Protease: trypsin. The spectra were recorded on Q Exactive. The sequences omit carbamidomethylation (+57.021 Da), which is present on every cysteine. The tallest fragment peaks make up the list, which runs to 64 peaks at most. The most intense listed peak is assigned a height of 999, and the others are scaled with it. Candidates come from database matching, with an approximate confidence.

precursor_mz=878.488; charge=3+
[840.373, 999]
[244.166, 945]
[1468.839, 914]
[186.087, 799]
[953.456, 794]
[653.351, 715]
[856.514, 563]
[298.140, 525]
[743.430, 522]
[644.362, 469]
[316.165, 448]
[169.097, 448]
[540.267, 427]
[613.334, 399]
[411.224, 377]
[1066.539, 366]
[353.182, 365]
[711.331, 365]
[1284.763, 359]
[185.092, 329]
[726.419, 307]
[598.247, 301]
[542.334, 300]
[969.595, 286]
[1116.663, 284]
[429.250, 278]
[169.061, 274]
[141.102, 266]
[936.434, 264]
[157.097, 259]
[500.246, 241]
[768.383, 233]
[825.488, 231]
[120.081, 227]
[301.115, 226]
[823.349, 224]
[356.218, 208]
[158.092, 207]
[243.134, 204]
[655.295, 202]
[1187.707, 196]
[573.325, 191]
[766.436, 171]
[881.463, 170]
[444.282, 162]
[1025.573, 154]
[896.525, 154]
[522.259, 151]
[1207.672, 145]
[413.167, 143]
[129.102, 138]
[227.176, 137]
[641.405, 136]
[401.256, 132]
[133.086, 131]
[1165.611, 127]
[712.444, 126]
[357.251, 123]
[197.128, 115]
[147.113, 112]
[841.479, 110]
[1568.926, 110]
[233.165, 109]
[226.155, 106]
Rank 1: NADPAELELIVPSPAFILVAESLPK, confident
Formula: C122H197N27O37; Monoisotopic mass: 2632.4364 Da; Intensity explained: 87%; Bond coverage: 20 of 24; Measured neutral mass: 2632.442 Da; Order not fixed by the main ion series: N1-A2, P4-E6, P12-S13
What each peak is: 147.113 -> y(1) | 244.166 -> y(2) | 357.251 -> y(3) | 444.282 -> y(4) | 573.325 -> y(5) | 644.362 -> y(6) | 743.430 -> y(7) | 856.514 -> y(8) | 969.595 -> y(9) | 1116.663 -> y(10) | 1187.707 -> y(11) | 1284.763 -> y(12) | 1468.839 -> y(14) | 186.087 -> b(2) | 301.115 -> b(3) | 598.247 -> b(6) | 711.331 -> b(7) | 840.373 -> b(8) | 953.456 -> b(9) | 1066.539 -> b(10) | 1165.611 -> b(11) | 129.102 -> y(1)-H2O | 226.155 -> y(2)-H2O | 726.419 -> y(14)-NH3++ | 169.061 -> b(2)-NH3 | 823.349 -> b(8)-NH3 | 936.434 -> b(9)-NH3 | 158.092 -> a(2) | 141.102 -> internal PA-CO | 157.097 -> internal PS-CO | 169.097 -> internal PA | 185.092 -> internal PS | 197.128 -> internal VP | 227.176 -> internal LI | 243.134 -> internal EL | 298.140 -> internal PAE | 316.165 -> internal PAF | 353.182 -> internal PSPA | 356.218 -> internal LEL | 411.224 -> internal PAEL | 413.167 -> internal DPAE | 429.250 -> internal PAFI | 540.267 -> internal PAELE | 542.334 -> internal PAFIL | 613.334 -> internal PSPAFI | 641.405 -> internal PAFILV | 653.351 -> internal PAELEL | 120.081 -> imm F